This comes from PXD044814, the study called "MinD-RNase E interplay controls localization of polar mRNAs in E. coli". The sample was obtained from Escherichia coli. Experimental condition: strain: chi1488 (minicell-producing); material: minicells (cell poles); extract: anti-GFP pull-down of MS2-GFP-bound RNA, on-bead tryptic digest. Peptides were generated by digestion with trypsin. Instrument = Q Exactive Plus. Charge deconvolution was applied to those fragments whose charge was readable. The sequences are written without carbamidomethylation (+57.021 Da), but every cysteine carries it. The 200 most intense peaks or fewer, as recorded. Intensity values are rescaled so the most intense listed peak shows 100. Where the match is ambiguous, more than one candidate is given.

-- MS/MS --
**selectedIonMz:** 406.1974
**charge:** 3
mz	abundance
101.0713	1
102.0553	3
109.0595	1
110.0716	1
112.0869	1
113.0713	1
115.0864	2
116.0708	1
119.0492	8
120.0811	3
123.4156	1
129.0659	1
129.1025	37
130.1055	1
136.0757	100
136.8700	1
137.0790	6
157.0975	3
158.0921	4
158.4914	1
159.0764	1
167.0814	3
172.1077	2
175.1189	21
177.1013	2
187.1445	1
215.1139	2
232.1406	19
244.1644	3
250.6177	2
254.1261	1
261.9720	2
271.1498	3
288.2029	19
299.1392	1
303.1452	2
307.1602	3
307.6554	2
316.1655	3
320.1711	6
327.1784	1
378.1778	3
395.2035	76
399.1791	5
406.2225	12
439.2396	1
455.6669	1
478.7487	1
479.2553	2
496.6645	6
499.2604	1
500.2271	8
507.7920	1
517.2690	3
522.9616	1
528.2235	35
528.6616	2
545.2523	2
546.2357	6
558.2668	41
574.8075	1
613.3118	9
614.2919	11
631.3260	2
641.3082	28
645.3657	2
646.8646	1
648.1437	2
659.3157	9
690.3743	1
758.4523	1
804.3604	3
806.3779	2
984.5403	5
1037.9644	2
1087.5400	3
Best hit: EMREIYYGR
Match probability: 0.99
PTMs: none | Molecular formula: C53H81N15O16S | Precursor mass error: -0.2 ppm | Explained intensity: 65% | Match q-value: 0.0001 | Protein: S-adenosylmethionine decarboxylase proenzyme (speD, P0A7F7) | Position in protein: 251-259 | Precursor neutral mass: 1215.570 Da | Stretches of unproven order: R3-E4
Peak assignments:
102.0553,a(1)
112.0869,R-NH3 immonium
136.0757,Y immonium
137.0790,Y immonium 13C
158.0921,y(1)-NH3
175.1189,y(1)
215.1139,y(2)-NH3
232.1406,y(2)
378.1778,y(3)-NH3
395.2035,y(3)
399.1791,b(3)-H2O
478.7487,y(7)++
528.2235,b(4)-H2O
546.2357,b(4)
558.2668,y(4)
631.3260,a(5)
641.3082,b(5)-H2O
659.3157,b(5)
804.3604,b(6)-H2O
1087.5400,y(8)